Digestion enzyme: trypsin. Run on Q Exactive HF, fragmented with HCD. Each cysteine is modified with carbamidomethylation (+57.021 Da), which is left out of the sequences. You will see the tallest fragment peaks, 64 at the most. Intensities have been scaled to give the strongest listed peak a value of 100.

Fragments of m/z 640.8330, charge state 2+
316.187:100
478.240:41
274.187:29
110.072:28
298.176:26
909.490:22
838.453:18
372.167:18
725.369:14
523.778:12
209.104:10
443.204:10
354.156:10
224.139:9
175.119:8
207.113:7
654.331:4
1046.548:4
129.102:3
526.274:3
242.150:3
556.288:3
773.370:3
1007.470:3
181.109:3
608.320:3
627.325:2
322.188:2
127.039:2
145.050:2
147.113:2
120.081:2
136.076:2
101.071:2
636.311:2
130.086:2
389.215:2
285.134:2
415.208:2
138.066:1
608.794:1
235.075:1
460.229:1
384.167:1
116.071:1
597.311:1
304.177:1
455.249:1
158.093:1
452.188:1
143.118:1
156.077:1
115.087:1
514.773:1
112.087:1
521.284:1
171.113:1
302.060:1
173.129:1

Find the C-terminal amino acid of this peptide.
Arginine (R).

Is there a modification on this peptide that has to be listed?
Modifications to report: none.

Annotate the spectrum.
101.071: immonium Q
110.072: immonium H
112.087: immonium R-NH3
120.081: immonium F
158.093: y1-NH3
175.119: y1
181.109: HA-CO internal
207.113: a2
209.104: HA internal
274.187: y2
285.134: FH internal
322.188: HAL internal
354.156: b3-H2O
372.167: b3
389.215: y3
415.208: a4
443.204: b4
452.188: AQHD internal
455.249: y8(2+)
514.773: y9-H2O(2+)
523.778: y9(2+)
526.274: y4
556.288: b5
597.311: y10(2+)
627.325: b6
654.331: y5
725.369: y6
838.453: y7
909.490: y8
1007.470: b9
1046.548: y9

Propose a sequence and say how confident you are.
SFHALAQHDVR, 99%